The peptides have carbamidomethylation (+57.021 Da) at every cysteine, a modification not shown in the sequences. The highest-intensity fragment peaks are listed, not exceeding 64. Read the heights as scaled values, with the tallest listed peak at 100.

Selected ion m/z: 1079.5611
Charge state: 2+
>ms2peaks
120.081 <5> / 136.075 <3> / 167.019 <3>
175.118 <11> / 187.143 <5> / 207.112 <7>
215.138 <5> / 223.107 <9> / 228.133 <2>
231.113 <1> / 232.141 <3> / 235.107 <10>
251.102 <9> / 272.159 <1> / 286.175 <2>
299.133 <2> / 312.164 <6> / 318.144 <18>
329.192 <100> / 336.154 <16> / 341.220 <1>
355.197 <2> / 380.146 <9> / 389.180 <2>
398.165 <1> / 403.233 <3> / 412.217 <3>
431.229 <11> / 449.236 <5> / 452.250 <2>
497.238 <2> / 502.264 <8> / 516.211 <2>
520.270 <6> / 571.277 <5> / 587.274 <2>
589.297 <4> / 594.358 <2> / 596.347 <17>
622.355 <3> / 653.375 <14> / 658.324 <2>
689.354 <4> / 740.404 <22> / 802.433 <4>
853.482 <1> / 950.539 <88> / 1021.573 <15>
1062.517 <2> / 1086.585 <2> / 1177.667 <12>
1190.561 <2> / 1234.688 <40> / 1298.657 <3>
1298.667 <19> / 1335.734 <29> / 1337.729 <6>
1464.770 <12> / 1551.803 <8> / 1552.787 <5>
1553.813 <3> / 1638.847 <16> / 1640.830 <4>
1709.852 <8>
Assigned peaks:
329.192 y3
950.539 y10
1234.688 y14
1335.734 y15
740.404 y8
318.144 b3-H2O
596.347 y6
336.154 b3
1638.847 y18
1021.573 y11
653.375 y7
1177.667 y13
1464.770 y16
175.118 y1
431.229 b4-H2O
235.107 b2
1551.803 y17
1709.852 y19
502.264 b5-H2O
207.112 a2
520.270 b5
312.164 y3-NH3
449.236 b4
187.143 internal TL-CO
120.081 immonium F
215.138 internal TL
589.297 b6-H2O
232.141 y2
1190.561 b13-H2O
299.133 internal SGPG
1062.517 b11-H2O
228.133 internal VGA
355.197 internal PISG
286.175 internal TLA
452.250 internal PISGP
272.159 internal LAS
853.482 y9
First choice: SFTLASSETGVGAPISGPGIPGR
Confidence: secure
Next best: none
Modifications: none | Calculated monoisotopic mass: 2157.1066 Da | Mass error: +0.5 ppm | Share of listed intensity explained: 82% | Bonds covered: 18 of 22 | Protein match: Chitinase-3-like protein 1 (CHI3L1, P36222) | Organism: Homo sapiens

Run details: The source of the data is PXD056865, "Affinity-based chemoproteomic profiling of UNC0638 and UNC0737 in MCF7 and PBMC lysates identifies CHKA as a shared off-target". Species of origin: Homo sapiens. Recorded for this sample: strain: peripheral blood mononuclear cells; material: whole cell lysate; extract: affinity pull-down on immobilised UNC0965 (biotinylated UNC0638). Digestion: trypsin. Instrument used: Q Exactive. The peak lists were processed by MaxQuant, which moves fragments of known charge to their 1+ m/z.